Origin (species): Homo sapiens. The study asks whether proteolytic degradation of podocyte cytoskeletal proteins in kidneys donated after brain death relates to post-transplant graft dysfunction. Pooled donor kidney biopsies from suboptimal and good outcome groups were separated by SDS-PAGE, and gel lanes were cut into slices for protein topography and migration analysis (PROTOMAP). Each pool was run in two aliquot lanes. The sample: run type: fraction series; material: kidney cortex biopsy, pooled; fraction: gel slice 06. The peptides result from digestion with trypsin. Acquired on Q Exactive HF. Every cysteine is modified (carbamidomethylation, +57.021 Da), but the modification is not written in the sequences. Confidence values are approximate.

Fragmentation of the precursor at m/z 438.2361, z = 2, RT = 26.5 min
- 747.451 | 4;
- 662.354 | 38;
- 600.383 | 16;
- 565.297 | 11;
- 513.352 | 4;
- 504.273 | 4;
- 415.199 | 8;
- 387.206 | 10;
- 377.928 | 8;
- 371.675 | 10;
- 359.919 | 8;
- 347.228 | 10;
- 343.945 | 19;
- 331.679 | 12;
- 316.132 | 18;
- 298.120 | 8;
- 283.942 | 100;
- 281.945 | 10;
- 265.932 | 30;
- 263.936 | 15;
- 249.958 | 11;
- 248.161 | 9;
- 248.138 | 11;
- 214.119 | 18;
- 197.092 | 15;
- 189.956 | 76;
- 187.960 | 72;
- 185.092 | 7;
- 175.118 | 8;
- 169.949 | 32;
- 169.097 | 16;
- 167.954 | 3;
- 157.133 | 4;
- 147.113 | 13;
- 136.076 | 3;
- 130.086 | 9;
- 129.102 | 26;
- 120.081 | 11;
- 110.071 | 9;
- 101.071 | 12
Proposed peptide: VNPSMVTK
Match probability: 99%
Theoretical neutral mass: 874.4582 Da
Backbone bonds with an ion: 5 of 7
Source protein: WASH complex subunit 5 (WASHC5, Q12768)
Protein positions: 574-581
Protein's organism: Homo sapiens
Measured neutral mass: 874.458 Da
Residues whose order the peaks leave open: V1-N2, S4-M5
Ion assignments:
y1-H2O: 129.102
y1-NH3: 130.086
y1: 147.113
b2-NH3: 197.092
b2: 214.119
y2: 248.161
y6²⁺: 331.679
y3: 347.228
y5: 565.297
y6: 662.354